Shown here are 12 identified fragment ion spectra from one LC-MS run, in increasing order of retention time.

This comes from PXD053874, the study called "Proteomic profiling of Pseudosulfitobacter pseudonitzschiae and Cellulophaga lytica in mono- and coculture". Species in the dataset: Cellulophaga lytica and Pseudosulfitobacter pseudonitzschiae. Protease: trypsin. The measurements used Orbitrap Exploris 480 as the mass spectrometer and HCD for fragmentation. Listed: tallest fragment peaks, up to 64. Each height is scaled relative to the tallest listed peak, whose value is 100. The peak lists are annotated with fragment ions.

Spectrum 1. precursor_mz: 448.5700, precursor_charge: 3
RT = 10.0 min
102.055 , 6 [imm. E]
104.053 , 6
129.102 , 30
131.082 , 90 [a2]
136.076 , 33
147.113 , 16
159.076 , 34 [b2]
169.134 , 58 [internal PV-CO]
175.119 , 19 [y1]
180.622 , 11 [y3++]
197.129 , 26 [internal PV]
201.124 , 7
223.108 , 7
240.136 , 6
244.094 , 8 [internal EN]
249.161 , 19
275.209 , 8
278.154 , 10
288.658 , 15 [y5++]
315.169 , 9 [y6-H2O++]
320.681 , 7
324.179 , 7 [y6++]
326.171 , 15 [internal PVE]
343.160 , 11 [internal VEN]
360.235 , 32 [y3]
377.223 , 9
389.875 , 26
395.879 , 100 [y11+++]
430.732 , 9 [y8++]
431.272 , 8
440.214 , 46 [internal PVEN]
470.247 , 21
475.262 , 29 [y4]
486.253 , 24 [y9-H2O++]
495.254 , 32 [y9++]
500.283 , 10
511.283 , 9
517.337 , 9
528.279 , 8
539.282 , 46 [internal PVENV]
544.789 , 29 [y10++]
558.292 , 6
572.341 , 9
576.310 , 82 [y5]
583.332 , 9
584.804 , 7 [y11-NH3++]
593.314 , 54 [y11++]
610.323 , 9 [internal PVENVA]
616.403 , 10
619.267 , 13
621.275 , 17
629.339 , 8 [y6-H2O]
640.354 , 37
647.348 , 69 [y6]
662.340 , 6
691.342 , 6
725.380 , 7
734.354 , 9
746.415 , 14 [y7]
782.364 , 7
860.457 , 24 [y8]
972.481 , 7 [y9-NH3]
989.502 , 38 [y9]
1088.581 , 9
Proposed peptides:
* SAPVENVATDGKR 99%
Backbone bonds with an ion: 10 of 12 | Protein: Dihydrolipoamide acetyltransferase component of pyruvate dehydrogenase complex (Celly_2072, F0REB8) | Observed mass: 1342.688 Da | Order not shown by the fragments: S1-A2, G11-K12

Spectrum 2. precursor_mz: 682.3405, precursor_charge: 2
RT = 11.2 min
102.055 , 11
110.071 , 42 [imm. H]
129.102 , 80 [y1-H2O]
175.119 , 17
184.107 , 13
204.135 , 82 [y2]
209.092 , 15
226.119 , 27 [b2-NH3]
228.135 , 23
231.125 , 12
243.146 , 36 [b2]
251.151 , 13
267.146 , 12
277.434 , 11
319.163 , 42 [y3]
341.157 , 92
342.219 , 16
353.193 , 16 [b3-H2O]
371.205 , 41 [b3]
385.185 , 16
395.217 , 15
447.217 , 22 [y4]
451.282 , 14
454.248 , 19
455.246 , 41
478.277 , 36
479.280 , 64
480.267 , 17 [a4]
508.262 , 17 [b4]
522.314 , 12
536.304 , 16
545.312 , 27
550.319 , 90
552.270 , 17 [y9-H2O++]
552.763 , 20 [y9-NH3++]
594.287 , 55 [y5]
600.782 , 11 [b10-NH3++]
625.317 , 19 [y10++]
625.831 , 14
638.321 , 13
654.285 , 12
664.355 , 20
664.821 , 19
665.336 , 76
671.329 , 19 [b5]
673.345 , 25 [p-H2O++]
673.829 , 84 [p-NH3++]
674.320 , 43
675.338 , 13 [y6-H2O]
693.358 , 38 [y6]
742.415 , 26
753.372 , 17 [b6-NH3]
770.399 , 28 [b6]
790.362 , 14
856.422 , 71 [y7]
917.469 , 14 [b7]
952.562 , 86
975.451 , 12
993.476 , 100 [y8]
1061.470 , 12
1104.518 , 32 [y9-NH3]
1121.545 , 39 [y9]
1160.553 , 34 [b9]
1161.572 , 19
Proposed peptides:
* NKQHYVFQDGK 99%
Backbone bonds with an ion: 9 of 10 | Protein: Beta-ketoacyl-[acyl-carrier-protein] synthase III (fabH, F0RGR7) | Observed mass: 1362.666 Da | Order not shown by the fragments: G10-K11

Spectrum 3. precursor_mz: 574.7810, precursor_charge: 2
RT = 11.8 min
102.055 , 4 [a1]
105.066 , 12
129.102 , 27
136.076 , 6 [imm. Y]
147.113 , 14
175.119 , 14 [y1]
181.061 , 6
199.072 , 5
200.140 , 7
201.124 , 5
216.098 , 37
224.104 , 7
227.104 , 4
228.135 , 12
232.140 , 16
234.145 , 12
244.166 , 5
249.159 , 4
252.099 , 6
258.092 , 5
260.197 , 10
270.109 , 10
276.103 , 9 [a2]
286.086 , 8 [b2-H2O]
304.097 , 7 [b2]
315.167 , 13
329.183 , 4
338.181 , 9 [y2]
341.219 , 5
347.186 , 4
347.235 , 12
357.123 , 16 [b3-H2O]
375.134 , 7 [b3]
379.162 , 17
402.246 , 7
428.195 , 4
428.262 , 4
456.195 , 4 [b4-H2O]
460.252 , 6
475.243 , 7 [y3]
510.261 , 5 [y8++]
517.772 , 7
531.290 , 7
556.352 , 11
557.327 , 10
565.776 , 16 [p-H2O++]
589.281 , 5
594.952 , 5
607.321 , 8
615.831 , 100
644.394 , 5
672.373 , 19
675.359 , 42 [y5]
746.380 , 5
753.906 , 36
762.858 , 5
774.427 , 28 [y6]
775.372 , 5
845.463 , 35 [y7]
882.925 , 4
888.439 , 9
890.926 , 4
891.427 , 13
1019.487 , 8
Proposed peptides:
* EC[+71.0371]AVVTHYR 90%
Protein: Proline--tRNA ligase (proS, F0RGD6) | Observed mass: 1147.547 Da

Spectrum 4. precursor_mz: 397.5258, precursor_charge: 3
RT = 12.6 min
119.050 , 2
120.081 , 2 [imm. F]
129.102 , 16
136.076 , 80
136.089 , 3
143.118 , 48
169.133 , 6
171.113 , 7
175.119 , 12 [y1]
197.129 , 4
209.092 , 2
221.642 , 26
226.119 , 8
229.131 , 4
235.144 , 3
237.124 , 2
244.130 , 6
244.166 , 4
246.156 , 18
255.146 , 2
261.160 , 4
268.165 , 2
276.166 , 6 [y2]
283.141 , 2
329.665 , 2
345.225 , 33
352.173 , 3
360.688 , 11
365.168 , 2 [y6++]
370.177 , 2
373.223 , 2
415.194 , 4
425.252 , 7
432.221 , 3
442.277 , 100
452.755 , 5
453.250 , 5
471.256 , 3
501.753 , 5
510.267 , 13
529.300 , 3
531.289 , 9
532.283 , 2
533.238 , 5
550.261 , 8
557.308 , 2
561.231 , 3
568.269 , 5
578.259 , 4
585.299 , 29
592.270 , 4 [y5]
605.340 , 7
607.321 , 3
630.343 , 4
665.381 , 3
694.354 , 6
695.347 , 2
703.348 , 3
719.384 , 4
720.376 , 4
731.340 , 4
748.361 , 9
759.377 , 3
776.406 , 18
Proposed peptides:
* SGIGFHSNDTR 90%
Backbone bonds with an ion: 4 of 10 | Protein: TonB-dependent receptor (Celly_3126, F0RDY8) | Observed mass: 1189.556 Da | Order not shown by the fragments: S1-F5, S7-D9
Likely also present: GIDKGNYPVAR (3+), giving 171.113 -> b2, 246.156 -> y2, 345.225 -> y3, 442.277 -> y4, 471.256 -> b5, 585.299 -> b6, 605.340 -> y5, 719.384 -> y6, 748.361 -> b7, 776.406 -> y7

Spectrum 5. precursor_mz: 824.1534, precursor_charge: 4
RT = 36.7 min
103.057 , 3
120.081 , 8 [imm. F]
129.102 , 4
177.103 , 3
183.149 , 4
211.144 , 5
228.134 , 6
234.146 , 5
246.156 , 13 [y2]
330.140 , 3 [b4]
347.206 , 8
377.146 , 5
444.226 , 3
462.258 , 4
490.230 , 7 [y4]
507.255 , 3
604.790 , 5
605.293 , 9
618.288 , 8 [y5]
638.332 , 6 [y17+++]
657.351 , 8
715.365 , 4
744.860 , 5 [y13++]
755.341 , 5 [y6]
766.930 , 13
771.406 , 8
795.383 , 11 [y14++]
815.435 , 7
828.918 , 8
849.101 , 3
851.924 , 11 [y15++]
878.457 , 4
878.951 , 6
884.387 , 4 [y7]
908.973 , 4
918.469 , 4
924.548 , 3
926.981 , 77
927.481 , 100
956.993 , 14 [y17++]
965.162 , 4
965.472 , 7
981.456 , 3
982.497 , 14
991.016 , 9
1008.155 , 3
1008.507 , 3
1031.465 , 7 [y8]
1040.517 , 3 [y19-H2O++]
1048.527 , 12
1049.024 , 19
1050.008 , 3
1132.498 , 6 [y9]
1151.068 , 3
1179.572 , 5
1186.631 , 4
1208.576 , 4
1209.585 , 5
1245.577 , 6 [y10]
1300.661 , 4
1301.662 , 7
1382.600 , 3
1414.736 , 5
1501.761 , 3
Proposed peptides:
* ASNGASDFGNKFGQPLITGSVLTFEHQEDAR 90%
Backbone bonds with an ion: 13 of 30 | Protein: Phosphoribosylformylglycinamidine synthase (purL, F0RIM6) | Observed mass: 3292.584 Da | Order not shown by the fragments: A1-G4, A5-Q14, P15-L16, G19-V21, E28-D29, A30-R31

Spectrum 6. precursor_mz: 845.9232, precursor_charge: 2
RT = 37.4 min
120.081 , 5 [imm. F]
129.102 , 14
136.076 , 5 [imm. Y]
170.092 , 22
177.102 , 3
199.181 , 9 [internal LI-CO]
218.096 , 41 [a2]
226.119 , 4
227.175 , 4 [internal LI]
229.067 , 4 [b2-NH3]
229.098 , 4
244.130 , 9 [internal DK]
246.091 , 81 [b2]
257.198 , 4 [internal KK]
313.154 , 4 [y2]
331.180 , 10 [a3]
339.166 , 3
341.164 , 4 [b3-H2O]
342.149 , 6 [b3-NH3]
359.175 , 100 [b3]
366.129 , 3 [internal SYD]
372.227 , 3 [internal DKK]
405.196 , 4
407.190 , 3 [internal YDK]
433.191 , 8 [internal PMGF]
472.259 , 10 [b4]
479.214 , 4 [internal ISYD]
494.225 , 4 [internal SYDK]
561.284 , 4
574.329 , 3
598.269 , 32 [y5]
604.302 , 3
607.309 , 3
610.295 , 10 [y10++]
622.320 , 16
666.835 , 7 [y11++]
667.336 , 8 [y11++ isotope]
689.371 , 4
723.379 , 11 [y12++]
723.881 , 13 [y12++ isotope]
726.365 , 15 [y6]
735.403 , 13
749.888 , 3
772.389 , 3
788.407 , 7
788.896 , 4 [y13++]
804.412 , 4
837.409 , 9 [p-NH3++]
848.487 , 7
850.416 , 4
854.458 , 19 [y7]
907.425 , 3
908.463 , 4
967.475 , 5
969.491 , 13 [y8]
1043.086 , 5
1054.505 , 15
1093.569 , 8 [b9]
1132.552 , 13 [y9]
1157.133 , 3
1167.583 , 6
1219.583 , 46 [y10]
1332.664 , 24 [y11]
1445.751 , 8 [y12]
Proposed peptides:
* NMLISYDKKPMGFF 99%
Backbone bonds with an ion: 10 of 13 | Protein: Aldehyde Dehydrogenase (Celly_1449, F0RIE5) | Observed mass: 1689.832 Da | Order not shown by the fragments: P10-G12

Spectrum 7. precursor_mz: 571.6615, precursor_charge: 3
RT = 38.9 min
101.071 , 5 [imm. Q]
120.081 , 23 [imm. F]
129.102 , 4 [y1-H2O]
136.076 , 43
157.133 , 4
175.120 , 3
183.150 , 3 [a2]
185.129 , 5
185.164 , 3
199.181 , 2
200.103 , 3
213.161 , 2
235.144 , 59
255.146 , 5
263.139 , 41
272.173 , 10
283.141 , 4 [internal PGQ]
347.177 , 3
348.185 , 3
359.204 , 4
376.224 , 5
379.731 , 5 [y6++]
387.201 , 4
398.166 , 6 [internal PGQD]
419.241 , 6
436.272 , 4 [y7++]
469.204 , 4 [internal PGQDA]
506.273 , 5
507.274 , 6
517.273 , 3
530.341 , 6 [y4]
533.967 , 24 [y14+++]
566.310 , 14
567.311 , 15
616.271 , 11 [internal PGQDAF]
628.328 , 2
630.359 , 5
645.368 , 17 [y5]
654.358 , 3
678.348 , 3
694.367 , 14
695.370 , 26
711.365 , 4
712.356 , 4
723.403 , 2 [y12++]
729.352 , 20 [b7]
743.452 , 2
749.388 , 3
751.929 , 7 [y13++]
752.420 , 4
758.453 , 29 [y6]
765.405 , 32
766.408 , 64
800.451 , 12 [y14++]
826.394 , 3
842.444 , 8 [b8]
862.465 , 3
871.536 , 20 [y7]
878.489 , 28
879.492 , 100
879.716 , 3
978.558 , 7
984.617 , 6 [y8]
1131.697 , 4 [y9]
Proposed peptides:
* IPGQDAFIILDNIRK 99%
Backbone bonds with an ion: 9 of 14 | Protein: 3-hydroxyacyl-CoA dehydrogenase NAD-binding protein (Celly_2545, F0RIL8) | Observed mass: 1711.963 Da | Order not shown by the fragments: Q4-A6, N12-K15

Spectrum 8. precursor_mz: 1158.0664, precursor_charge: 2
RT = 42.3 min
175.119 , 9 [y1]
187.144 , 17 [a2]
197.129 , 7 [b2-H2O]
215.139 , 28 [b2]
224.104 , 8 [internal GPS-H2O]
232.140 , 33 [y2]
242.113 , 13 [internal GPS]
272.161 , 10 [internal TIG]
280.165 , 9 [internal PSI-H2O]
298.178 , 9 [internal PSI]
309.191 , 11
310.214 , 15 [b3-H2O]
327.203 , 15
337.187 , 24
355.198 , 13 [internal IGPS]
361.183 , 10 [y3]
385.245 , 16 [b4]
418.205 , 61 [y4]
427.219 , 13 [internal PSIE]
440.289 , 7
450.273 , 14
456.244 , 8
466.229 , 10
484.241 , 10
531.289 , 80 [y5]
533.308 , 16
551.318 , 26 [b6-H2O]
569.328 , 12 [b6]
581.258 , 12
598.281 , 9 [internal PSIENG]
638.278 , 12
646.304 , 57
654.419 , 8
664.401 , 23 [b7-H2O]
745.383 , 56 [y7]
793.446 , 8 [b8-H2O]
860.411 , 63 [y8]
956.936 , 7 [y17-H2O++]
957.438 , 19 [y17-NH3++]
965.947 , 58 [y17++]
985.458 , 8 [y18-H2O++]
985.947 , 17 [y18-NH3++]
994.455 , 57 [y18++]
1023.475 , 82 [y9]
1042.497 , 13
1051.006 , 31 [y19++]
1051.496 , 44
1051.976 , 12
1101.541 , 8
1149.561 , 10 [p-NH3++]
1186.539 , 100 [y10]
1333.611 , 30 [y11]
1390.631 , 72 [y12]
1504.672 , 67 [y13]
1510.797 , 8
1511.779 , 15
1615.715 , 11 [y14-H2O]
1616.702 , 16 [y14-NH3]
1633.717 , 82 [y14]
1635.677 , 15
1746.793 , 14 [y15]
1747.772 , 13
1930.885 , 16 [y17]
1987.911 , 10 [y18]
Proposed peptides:
* LTIGPSIENGFYYDVDLGEGR 99%
Backbone bonds with an ion: 17 of 20 | Protein: Threonine--tRNA ligase (thrS, F0RHF8) | Observed mass: 2314.118 Da | Order not shown by the fragments: L1-T2, P5-S6, V15-D16

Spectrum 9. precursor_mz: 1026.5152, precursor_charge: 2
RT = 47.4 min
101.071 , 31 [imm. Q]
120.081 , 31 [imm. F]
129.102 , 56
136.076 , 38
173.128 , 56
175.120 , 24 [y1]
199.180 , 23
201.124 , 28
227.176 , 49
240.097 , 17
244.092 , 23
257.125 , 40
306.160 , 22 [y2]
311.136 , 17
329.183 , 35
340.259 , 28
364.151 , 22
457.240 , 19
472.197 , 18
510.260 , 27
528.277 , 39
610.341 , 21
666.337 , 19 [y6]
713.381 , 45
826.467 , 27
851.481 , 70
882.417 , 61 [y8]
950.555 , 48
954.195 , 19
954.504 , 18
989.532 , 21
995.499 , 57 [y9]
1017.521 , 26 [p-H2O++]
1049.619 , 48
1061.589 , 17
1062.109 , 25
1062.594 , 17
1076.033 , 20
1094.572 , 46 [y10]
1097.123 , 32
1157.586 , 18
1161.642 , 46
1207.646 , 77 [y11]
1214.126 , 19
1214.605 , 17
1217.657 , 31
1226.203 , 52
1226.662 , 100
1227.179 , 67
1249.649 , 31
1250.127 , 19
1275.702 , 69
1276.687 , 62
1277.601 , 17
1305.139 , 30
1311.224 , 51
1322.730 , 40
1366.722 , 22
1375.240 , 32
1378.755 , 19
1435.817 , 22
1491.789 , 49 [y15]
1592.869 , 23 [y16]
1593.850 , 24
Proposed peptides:
* MAEQTGGGILVISEGVFGMR 90%
Backbone bonds with an ion: 9 of 19 | Protein: 8-amino-7-oxononanoate synthase (Celly_2722, F0RAH6) | Observed mass: 2051.016 Da | Order not shown by the fragments: M1-Q4, G6-I9, S13-E14, G15-G18

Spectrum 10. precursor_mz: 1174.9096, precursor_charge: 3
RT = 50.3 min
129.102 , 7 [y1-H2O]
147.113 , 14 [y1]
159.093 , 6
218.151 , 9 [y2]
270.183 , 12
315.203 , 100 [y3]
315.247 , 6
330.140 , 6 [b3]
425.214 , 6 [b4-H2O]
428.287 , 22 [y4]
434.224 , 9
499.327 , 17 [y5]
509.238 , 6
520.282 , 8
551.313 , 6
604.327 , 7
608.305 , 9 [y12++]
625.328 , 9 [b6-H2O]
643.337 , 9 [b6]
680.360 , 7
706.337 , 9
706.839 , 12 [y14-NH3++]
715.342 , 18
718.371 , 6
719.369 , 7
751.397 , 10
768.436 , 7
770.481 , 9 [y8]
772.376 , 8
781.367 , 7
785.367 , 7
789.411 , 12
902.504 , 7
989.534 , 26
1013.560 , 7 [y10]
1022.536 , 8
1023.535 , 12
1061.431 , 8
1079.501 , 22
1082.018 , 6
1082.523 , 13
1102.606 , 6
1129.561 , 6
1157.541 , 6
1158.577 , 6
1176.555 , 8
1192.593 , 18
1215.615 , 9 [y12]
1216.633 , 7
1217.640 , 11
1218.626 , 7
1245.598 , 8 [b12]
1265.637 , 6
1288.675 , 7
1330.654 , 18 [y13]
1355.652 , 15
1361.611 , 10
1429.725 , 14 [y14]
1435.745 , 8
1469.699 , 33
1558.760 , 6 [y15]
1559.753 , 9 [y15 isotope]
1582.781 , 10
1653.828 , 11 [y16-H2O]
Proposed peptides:
* QNSLTVSASDLETTMSSVLEVDSDNEGTIALPAK 90%
Backbone bonds with an ion: 14 of 33 | Protein: Beta sliding clamp (Celly_3202, F0REK4) | Observed mass: 3521.707 Da | Order not shown by the fragments: Q1-S3, L4-V6, S7-E12, T13-L19, S23-D24, N25-E26, G27-I29
Likely also present: AWGDNLQGTGFDVPNNSWEFADISLANGLSEAK (3+), giving 434.224 -> y4, 604.327 -> y6, 718.371 -> y7, 789.411 -> y8, 989.534 -> y10, 1102.606 -> y11, 1217.640 -> y12, 1288.675 -> y13, 1361.611 -> b13, 1435.745 -> y14

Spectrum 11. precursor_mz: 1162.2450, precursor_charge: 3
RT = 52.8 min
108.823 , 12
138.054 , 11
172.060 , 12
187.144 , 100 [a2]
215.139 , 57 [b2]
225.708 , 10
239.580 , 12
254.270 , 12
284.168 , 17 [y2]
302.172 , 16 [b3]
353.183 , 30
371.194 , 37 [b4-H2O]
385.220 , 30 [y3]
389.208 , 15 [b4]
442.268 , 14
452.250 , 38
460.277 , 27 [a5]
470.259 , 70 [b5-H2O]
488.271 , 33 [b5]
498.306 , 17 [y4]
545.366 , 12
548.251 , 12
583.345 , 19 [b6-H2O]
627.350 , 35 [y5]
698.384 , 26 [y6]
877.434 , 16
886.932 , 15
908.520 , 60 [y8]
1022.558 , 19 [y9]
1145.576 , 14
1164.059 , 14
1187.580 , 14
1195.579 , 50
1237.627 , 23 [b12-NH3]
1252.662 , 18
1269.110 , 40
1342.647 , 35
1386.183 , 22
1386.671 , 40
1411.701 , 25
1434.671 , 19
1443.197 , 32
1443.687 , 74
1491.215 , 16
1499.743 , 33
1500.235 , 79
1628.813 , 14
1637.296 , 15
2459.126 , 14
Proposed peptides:
* TLSSVINSFFGTNQLSQFM(+15.99)DQTNPLAEITHK 90%
Backbone bonds with an ion: 11 of 30 | Protein: DNA-directed RNA polymerase subunit beta (rpoB, F0RA30) | Observed mass: 3483.713 Da | Order not shown by the fragments: T1-L2, I6-T22, P24-L25, H30-K31

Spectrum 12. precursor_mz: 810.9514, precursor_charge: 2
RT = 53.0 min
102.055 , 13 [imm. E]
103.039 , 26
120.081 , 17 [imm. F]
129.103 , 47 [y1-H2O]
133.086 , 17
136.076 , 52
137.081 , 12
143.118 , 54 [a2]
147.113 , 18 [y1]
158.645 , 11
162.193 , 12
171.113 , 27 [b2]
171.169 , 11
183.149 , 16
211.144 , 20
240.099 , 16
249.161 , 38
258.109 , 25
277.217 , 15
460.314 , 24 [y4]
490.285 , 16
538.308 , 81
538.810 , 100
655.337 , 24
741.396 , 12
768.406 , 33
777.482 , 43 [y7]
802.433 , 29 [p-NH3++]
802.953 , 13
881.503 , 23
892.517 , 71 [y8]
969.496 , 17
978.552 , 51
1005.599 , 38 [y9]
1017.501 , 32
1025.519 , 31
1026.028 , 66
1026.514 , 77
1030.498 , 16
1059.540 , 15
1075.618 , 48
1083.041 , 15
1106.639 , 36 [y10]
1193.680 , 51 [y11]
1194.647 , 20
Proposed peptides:
* GIEQSTIDGFISLLK 99%
Backbone bonds with an ion: 8 of 14 | Protein: Aerotolerance-related exported protein (Celly_1145, F0RFM5) | Observed mass: 1619.888 Da | Order not shown by the fragments: G1-I2, E3-Q4, G9-I11, S12-L14